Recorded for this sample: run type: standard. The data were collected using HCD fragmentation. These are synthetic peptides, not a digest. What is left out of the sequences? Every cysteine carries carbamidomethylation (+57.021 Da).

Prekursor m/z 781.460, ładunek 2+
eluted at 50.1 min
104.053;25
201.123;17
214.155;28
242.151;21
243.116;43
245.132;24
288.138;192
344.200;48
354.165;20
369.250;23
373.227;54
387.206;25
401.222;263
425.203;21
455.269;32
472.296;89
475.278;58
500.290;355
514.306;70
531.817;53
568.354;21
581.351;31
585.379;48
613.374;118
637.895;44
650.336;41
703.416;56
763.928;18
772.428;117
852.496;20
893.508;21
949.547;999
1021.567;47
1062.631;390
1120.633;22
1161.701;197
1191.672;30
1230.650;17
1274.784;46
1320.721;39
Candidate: GVMLVIPSTFLTKR (90%)
Modified residues: none | Calculated mass: 1560.9062 Da | Share of listed intensity explained: 82% | Backbone bonds with an ion: 6 of 13 | Precursor neutral mass: 1560.905 Da | Residues the ladder does not order: G1-V2, S8-R14
Peak identities:
104.053;25 [imm(M)]
201.123;17 [unknown]
214.155;28 [unknown]
242.151;21 [unknown]
243.116;43 [unknown]
245.132;24 [int. ML]
288.138;192 [b3]
344.200;48 [int. VML]
354.165;20 [unknown]
369.250;23 [unknown]
373.227;54 [a4]
387.206;25 [unknown]
401.222;263 [b4]
425.203;21 [unknown]
455.269;32 [unknown]
472.296;89 [a5]
475.278;58 [y8^2]
500.290;355 [b5]
514.306;70 [unknown]
531.817;53 [y9^2]
568.354;21 [unknown]
581.351;31 [y10^2]
585.379;48 [a6]
613.374;118 [b6]
637.895;44 [y11^2]
650.336;41 [unknown]
703.416;56 [y12^2]
763.928;18 [unknown]
772.428;117 [unknown]
852.496;20 [y7]
893.508;21 [unknown]
949.547;999 [y8]
1021.567;47 [unknown]
1062.631;390 [y9]
1120.633;22 [unknown]
1161.701;197 [y10]
1191.672;30 [unknown]
1230.650;17 [unknown]
1274.784;46 [y11]
1320.721;39 [unknown]